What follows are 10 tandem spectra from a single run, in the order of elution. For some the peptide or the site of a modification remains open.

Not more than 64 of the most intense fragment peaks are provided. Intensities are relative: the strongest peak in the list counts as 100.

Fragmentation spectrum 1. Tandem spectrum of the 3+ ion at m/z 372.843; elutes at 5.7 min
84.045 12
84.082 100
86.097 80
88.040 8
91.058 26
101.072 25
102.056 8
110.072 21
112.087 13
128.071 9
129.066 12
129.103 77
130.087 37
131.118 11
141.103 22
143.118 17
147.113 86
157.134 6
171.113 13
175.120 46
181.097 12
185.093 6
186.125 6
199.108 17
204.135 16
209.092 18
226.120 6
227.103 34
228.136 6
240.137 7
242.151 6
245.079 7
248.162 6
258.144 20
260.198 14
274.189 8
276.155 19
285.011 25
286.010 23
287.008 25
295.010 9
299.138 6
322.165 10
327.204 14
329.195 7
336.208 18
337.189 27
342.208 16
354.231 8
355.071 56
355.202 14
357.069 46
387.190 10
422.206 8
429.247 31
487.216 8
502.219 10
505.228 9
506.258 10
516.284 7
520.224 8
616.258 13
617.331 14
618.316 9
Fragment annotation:
175.12,y1
506.26,y4
322.17,y5 2+
422.21,y7 2+
502.22,y8 2+
84.05,E-H2O immonium
86.10,L/I immonium
102.06,E immonium
110.07,H immonium
112.09,R-NH3 immonium
Suggested sequence: LC(+57.02)AEHGHHR
Chance of being right: 80%

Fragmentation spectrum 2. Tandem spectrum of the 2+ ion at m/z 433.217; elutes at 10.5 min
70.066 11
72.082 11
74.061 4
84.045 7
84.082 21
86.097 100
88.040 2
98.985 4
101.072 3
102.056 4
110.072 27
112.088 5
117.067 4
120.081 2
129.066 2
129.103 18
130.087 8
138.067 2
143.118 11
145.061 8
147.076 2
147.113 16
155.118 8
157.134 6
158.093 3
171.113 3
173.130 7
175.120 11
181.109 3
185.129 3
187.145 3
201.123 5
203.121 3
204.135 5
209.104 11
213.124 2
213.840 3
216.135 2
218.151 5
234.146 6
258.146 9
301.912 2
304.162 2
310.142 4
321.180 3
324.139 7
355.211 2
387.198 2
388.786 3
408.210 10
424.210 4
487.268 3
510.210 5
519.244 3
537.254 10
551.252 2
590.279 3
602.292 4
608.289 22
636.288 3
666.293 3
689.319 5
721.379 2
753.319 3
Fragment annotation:
147.11,y1
234.15,y2
321.18,y3
408.21,y4
537.25,y5
608.29,y6
721.38,y7
145.06,b2
258.15,b3
129.10,y1-H2O
130.09,y1-NH3
216.14,y2-H2O
519.24,y5-H2O
590.28,y6-H2O
117.07,a2
424.21,prec-H2O 2+
143.12,int GL-CO
157.13,int LA-CO
171.11,int GL
185.13,int LA
84.05,E-H2O immonium
84.08,K-NH3 immonium
86.10,L/I immonium
102.06,E immonium
Suggested sequence: SGLAESSSK
Chance of being right: 99%
Chemical formula: C34H60N10O16
Explained intensity: 60%
Protein's organism: Homo sapiens

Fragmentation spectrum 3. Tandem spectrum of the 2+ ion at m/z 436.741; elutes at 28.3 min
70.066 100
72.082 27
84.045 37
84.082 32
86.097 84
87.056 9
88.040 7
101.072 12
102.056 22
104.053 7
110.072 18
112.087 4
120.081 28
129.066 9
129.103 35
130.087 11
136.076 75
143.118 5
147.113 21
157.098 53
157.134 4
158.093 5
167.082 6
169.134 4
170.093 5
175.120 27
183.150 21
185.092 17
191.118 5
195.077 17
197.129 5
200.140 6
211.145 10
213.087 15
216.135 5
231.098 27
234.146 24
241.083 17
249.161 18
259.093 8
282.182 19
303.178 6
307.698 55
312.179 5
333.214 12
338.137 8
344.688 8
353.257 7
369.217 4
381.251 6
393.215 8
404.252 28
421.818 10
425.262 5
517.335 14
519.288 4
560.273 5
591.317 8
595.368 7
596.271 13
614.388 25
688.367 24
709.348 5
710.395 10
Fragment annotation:
147.11,y1
234.15,y2
333.21,y3
404.25,y4
517.34,y5
614.39,y6
307.70,y6 2+
259.09,b2
129.10,y1-H2O
130.09,y1-NH3
216.14,y2-H2O
241.08,b2-H2O
338.14,b3-H2O
102.06,a1
231.10,a2
183.15,int PL-CO
211.15,int PL
282.18,int PLA
381.25,int PLAV
70.07,P immonium
72.08,V immonium
84.05,E-H2O immonium
84.08,K-NH3 immonium
86.10,L/I immonium
Suggested sequence: EEPLAVSK
Chance of being right: 99%
Chemical formula: C38H65N9O14
Explained intensity: 57%
Protein's organism: Homo sapiens

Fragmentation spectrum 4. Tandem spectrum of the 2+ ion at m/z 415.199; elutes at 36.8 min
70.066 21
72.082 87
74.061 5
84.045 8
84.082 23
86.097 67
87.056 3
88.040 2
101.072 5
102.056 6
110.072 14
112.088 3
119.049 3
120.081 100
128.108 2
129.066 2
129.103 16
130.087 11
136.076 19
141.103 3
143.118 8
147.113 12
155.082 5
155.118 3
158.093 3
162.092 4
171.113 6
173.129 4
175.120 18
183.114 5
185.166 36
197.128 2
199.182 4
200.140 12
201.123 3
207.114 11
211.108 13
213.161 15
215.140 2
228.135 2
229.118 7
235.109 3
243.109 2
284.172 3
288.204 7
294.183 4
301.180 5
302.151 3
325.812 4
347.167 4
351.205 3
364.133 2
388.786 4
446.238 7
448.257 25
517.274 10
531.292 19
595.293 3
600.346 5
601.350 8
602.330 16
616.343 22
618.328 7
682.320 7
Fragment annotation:
147.11,y1
294.18,y2
351.21,y3
448.26,y4
595.29,y5
682.32,y6
235.11,b2
129.10,y1-H2O
130.09,y1-NH3
531.29,y5-CH4SO
618.33,y6-CH4SO
364.13,b3-H2O
207.11,a2
302.15,int PGF
70.07,P immonium
84.08,K-NH3 immonium
120.08,F immonium
Suggested sequence: FSM(+15.99)PGFK
Chance of being right: 99%
Chemical formula: C39H56N8O10S
Explained intensity: 36%
Protein's organism: Homo sapiens

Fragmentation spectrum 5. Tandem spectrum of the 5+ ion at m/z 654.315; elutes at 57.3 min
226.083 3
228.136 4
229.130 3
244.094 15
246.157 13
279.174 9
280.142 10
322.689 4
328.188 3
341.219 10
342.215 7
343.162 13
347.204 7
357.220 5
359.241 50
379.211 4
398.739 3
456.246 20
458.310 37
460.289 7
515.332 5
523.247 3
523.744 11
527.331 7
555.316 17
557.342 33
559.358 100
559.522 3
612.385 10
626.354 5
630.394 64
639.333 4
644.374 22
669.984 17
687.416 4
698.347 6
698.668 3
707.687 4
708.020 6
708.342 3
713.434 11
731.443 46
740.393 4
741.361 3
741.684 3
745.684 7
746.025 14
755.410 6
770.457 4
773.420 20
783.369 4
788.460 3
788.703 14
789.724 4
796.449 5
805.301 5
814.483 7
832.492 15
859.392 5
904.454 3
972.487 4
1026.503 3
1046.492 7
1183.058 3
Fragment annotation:
347.20,y3
460.29,y4
557.34,y5
279.17,y5 2+
644.37,y6
322.69,y6 2+
773.42,y7
904.45,y8
280.14,b3
379.21,b4
639.33,b6
669.98,b18 3+
707.69,b19 3+
745.68,b20 3+
788.70,b21 3+
626.35,y6-H2O
755.41,y7-H2O
328.19,int VDI
343.16,int DIN
708.02,b19 3+ iso1
Suggested sequence: AAHVLM(+15.99)PHESTVEHTHVDINEMESPLATR
Chance of being right: 90%
Chemical formula: C138H219N41O47S2
Explained intensity: 26%
Protein's organism: Homo sapiens

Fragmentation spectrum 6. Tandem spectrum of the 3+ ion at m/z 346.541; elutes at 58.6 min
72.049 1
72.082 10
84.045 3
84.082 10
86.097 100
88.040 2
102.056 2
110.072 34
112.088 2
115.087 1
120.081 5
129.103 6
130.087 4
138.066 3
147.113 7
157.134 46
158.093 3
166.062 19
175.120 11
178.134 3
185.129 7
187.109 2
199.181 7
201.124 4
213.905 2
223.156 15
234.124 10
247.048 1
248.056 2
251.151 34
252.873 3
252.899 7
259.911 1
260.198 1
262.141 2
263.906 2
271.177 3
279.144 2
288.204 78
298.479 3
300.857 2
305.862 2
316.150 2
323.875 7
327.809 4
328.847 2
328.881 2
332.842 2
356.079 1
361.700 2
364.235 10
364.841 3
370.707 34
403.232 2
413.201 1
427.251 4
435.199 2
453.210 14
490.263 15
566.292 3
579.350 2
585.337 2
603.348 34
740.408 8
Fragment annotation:
175.12,y1
288.20,y2
403.23,y3
490.26,y4
603.35,y5
740.41,y6
370.71,y6 2+
427.25,y7 2+
185.13,b2
158.09,y1-NH3
271.18,y2-NH3
585.34,y5-H2O
361.70,y6-H2O 2+
157.13,a2
201.12,int LS
223.16,int IH-CO
251.15,int IH
316.15,int LSD
364.24,int LIH
453.21,int HLSD
86.10,L/I immonium
88.04,D immonium
110.07,H immonium
112.09,R-NH3 immonium
Suggested sequence: ALIHLSDLR
Chance of being right: 99%
Chemical formula: C46H80N14O13
Explained intensity: 75%
Protein's organism: Homo sapiens

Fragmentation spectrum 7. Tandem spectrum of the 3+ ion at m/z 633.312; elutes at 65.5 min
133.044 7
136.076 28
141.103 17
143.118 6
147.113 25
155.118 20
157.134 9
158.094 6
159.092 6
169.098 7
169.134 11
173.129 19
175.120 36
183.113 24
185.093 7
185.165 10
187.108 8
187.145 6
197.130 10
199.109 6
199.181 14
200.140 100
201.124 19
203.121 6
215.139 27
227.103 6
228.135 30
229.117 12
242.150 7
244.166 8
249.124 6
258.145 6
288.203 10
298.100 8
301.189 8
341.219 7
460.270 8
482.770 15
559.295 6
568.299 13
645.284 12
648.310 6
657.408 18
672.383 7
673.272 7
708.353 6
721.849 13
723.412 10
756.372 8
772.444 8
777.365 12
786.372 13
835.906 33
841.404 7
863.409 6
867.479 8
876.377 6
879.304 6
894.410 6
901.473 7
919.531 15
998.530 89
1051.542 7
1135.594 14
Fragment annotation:
175.12,y1
288.20,y2
657.41,y5
772.44,y6
901.47,y7
998.53,y8
1135.59,y9
568.30,y9 2+
648.31,y10 2+
721.85,y11 2+
786.37,y12 2+
835.91,y13 2+
228.14,b2
158.09,y1-NH3
559.30,y9-H2O 2+
777.37,y12-H2O 2+
200.14,a2
199.11,int PE-CO
201.12,int VE-CO
227.10,int PE
229.12,int VE
242.15,int QL
298.10,int C(+57.02)H
133.04,C(cam) immonium
Suggested sequence: NIVEFC(+57.02)HPEDQQLLR
Chance of being right: 99%
Chemical formula: C82H128N24O26S
Explained intensity: 53%
Protein's organism: Homo sapiens

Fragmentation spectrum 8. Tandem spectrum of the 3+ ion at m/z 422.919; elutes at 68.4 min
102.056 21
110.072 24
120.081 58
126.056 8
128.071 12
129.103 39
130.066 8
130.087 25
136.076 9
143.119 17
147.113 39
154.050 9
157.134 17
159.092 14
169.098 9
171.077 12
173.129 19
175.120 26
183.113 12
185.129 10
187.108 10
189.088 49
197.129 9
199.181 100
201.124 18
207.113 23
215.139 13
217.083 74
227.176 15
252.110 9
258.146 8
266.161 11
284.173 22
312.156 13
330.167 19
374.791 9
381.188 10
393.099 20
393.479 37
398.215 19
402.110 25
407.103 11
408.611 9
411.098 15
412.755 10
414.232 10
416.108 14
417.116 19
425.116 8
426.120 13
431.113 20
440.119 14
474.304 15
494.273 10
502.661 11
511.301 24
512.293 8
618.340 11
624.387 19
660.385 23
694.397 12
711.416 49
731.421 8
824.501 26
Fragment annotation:
147.11,y1
284.17,y2
398.22,y3
511.30,y4
624.39,y5
711.42,y6
824.50,y7
412.76,y7 2+
227.18,b2
129.10,y1-H2O
130.09,y1-NH3
266.16,y2-H2O
381.19,y3-NH3
494.27,y4-NH3
694.40,y6-NH3
199.18,a2
312.16,int ISE-H2O
330.17,int ISE
102.06,E immonium
110.07,H immonium
Suggested sequence: LISELSLLNHK
Chance of being right: 99%
Chemical formula: C57H99N15O17
Explained intensity: 40%
Protein's organism: Homo sapiens

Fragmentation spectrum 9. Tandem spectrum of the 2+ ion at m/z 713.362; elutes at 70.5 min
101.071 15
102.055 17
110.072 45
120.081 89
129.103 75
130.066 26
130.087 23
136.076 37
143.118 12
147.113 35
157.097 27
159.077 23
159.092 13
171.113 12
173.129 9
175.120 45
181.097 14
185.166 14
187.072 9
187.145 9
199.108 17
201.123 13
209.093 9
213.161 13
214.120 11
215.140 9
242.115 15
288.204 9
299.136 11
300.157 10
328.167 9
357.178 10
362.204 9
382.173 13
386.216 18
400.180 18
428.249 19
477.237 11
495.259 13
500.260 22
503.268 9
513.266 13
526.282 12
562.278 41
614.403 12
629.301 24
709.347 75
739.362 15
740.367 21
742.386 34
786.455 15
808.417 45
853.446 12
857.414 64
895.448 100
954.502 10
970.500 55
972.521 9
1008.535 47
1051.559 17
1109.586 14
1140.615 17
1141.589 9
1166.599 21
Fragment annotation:
175.12,y1
562.28,y5
709.35,y6
808.42,y7
895.45,y8
1008.54,y9
1109.59,y10
1166.60,y11
159.08,b2
242.12,b3-H2O
299.14,b4-H2O
400.18,b5-H2O
513.27,b6-H2O
101.07,Q immonium
120.08,F immonium
Suggested sequence: TGTGTLSVFGMQAR
Chance of being right: 99%
Chemical formula: C60H100N18O20S
Explained intensity: 38%
Protein's organism: Homo sapiens
Probable second peptide in the scan: GVEGLIDIENPNR/2 at m/z 713.37, with b2 157.10, y3 386.22, y4 500.26, y5 629.30, y6 742.39, y7 857.41, y8 970.50

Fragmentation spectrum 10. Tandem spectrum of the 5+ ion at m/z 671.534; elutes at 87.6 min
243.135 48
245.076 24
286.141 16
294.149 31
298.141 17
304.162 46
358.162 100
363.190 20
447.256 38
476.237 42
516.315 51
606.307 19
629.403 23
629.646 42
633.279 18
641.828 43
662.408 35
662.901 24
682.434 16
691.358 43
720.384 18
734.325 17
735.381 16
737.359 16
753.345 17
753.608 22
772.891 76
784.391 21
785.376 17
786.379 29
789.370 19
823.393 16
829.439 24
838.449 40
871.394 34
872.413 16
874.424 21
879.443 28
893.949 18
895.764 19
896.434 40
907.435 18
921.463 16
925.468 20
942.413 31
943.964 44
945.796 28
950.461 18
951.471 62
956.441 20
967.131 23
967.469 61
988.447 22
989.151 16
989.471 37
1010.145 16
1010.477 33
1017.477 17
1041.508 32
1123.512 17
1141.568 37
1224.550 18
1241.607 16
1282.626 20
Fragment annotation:
294.15,y2
784.39,y6
921.46,y7
1123.51,y9
1224.55,y10
988.45,y16 2+
785.38,y19 3+
895.76,y22 3+
967.13,y24 3+
1010.15,y25 3+
956.44,y16-CH4SO 2+
967.47,y24 3+ iso1
1010.48,y25 3+ iso1
Suggested sequence: VILEDVAM(+15.99)LHIKPDQFTYTSDHFETIM(+15.99)K
Chance of being right: 90%
Chemical formula: C151H233N35O47S2
Explained intensity: 17%
Protein's organism: Homo sapiens

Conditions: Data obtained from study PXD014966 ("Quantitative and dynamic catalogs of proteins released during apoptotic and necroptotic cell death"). Organism of origin: Homo sapiens. Protease for the digest: trypsin. Fragmentation | HCD.